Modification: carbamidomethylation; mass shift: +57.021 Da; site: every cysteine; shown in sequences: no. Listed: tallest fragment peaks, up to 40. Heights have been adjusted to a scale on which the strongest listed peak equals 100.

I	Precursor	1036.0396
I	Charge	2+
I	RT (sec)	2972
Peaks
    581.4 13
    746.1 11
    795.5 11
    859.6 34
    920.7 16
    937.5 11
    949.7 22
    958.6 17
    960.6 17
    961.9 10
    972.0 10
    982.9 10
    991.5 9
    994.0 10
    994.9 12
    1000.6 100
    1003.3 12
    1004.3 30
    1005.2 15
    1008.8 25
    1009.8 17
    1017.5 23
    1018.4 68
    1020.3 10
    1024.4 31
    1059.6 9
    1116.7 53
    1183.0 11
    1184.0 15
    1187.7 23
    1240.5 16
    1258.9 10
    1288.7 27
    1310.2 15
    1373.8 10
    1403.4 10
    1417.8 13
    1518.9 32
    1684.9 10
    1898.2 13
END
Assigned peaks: 1116.7 y10; 1518.9 y14; 1288.7 y12; 1187.7 y11; 958.6 y8; 1898.2 b18-18; 581.4 y5; 1417.8 y13; 795.5 y7; 937.5 b9-18; 1684.9 b16-18; 1059.6 y9
Match: QPLTLTETAGTYDVLVNVH
Confidence: 99%
Not ruled out: none found
PTMs: none | Monoisotopic mass: 2070.0633 Da | Cleavages seen: 9 of 18 | Taxon: Bacillus subtilis | Neutral mass: 2070.065 Da | Termini: one end was not made by the enzyme | Stretches of unproven order: Q1-L5, D13-V14, L15-H19

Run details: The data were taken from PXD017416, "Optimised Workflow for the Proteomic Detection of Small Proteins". The biological source of the sample is Bacillus subtilis subsp. subtilis str. 168. Proteins were subjected to digestion with trypsin. Fragmentation used: CID. Fragment m/z values are accurate only to about 0.5.